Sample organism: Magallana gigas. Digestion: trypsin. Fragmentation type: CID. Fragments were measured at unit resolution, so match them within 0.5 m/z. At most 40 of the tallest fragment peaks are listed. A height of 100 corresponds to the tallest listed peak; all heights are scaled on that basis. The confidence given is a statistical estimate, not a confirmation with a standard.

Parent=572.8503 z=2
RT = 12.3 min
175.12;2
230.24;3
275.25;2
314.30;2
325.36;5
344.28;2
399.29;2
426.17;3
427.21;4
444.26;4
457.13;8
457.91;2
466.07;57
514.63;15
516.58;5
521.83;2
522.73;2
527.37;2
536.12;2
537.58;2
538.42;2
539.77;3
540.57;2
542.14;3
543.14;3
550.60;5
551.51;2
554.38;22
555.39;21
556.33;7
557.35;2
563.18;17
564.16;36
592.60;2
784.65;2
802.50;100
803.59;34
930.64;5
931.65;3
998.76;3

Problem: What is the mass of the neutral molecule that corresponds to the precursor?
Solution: 1143.686 Da, calculated as (m/z − 1.00728) × 2.

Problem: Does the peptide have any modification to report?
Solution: The answer is no.

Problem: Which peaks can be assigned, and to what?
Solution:
802.50 → y8
930.64 → y9
466.07 → y9²⁺
516.58 → y10²⁺
998.76 → b10
784.65 → y8-H2O
457.13 → y9-H2O²⁺
325.36 → b3-H2O
564.16 → p-H2O²⁺
803.59 → y8 iso1
931.65 → y9 iso1

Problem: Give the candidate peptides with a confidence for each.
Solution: LTKPITTATAK (confidence 85%); ITQTIAELKK (confidence 10%)
The fragments do not clearly separate these candidates.

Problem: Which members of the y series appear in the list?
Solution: y8, y9 and y10.

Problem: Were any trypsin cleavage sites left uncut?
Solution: No, none.

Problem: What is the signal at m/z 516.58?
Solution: It is y10²⁺ at m/z 516.58: the last 10 residues (TKPITTATAK), charge 2+.

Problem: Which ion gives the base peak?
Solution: m/z: 802.50 | Ion: y8 | Description: the last 8 residues (PITTATAK), charge 1+